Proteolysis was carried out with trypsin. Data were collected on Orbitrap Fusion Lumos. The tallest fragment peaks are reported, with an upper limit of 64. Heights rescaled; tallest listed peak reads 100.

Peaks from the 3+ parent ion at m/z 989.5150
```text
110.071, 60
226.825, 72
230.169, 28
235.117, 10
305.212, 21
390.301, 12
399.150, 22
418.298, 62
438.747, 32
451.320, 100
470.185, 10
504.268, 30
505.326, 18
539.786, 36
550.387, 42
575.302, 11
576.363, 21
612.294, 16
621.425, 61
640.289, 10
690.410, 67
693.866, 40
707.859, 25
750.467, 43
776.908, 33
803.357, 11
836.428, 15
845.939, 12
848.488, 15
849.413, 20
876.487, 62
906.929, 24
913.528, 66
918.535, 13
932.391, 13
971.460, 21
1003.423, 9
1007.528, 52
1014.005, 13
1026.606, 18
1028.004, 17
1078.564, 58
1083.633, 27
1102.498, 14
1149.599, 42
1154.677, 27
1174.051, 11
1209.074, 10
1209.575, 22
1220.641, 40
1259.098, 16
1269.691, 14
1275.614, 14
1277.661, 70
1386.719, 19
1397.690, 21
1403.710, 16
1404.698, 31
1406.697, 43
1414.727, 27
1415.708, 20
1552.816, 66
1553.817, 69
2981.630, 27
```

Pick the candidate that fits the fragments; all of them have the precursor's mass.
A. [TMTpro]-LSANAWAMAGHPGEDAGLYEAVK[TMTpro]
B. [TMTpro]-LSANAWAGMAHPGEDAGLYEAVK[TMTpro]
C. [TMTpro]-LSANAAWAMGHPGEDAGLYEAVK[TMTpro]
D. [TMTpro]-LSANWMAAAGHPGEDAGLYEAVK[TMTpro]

Answer: D

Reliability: firm, 99%
Ion assignments: 110.071 = H immonium | 235.117 = internal HP | 305.212 = tag ion | 390.301 = a1 | 399.150 = internal PGED | 418.298 = b1 | 451.320 = y1 | 470.185 = internal PGEDA | 505.326 = b2 | 550.387 = y2 | 576.363 = b3 | 621.425 = y3 | 690.410 = b4 | 707.859 = b11^2 | 750.467 = y4 | 776.908 = y12^2 | 836.428 = y13-H2O^2 | 848.488 = a5 | 849.413 = b14^2 | 876.487 = b5 | 906.929 = b15^2 | 913.528 = y5 | 1007.528 = b6 | 1026.606 = y6 | 1078.564 = b7 | 1083.633 = y7 | 1149.599 = b8 | 1154.677 = y8 | 1209.074 = b21^2 | 1209.575 = b21^2 iso1 | 1220.641 = b9 | 1269.691 = y9 | 1277.661 = b10 | 1386.719 = a11 | 1397.690 = b11-NH3 | 1414.727 = b11 | 1552.816 = y12 | 1553.817 = y12 iso1